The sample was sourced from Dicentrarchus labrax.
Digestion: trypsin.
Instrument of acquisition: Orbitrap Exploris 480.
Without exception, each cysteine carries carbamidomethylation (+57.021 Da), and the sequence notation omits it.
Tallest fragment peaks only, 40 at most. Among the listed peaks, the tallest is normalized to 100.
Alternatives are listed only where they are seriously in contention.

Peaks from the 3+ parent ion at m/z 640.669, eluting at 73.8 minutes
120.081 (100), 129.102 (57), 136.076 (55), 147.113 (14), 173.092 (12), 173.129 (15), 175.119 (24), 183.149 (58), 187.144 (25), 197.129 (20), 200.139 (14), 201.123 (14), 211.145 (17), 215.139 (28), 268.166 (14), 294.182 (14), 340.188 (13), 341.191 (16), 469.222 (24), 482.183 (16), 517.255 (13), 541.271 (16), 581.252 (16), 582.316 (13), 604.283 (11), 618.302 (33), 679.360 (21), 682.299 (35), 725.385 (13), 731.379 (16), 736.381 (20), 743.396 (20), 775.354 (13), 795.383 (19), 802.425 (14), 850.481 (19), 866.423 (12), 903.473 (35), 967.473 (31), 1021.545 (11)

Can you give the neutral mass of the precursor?
1918.985 Da = 3 × (m/z − 1.00728).

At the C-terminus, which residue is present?
Arginine, i.e. R.

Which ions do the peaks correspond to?
y1 = 175.119; y3 = 482.183; y4 = 581.252; y5 = 682.299; y6 = 795.383; y7 = 866.423; y8 = 967.473; b2 = 215.139; b7 = 743.396; y4-CH4SO = 517.255; y5-CH4SO = 618.302; y7-CH4SO = 802.425; y8-CH4SO = 903.473; b2-H2O = 197.129; b3-H2O = 268.166; b7-H2O = 725.385; a2 = 187.144

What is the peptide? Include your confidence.
LTASIEQPITALTVCM(+15.99)R
Match confidence: 99%

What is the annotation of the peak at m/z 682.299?
It is y5 at m/z 682.299: the last 5 residues (TVCMR), charge 1+.

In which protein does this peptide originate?
Pentraxin family member (LOC127373085, A0A8C4HUZ1), residues 39 to 55.

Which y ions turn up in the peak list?
y1, y3, y4, y5, y6, y7 and y8.

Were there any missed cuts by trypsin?
There are none.